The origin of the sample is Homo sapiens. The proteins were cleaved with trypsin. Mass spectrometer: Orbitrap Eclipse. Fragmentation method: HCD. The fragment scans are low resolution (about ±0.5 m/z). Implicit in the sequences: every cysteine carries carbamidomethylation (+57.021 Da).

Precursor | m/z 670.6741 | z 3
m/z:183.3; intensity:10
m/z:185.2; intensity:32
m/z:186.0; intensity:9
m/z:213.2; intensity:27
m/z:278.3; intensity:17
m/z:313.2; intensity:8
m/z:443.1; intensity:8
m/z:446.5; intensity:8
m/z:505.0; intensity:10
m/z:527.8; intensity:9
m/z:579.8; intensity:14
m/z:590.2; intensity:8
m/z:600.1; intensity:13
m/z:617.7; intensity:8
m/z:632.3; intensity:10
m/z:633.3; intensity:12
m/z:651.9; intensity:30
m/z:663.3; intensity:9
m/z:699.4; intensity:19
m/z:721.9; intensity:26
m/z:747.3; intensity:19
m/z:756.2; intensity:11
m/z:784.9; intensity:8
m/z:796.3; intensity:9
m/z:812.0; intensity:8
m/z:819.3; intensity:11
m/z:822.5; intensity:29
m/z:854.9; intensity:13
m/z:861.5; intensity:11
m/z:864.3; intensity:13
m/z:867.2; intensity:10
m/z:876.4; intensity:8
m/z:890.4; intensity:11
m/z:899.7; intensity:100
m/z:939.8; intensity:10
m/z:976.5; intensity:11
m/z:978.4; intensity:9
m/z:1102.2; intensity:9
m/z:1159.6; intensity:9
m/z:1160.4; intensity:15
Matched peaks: y(8) at 822.5, y(11) at 1159.6, y(13)^2 at 699.4, y(14)^2 at 756.2, y(16)^2 at 864.3, y(17)^2 at 899.7, y(17)^3 at 600.1, y(18)^3 at 633.3, b(2) at 213.2, y(10)-H2O^2 at 527.8, y(16)-H2O^2 at 854.9, y(17)-H2O^2 at 890.4, a(2) at 185.2
Candidates, best first: {"LVASELHTSLHSSMVGADR": "90%"}
Calculated mass: 2009.0000 Da | Backbone bonds with an ion: 7 of 18 | Organism: Homo sapiens | Order not fixed by the main ion series: S4-E5, H7-T8, S9-H11, S12-R19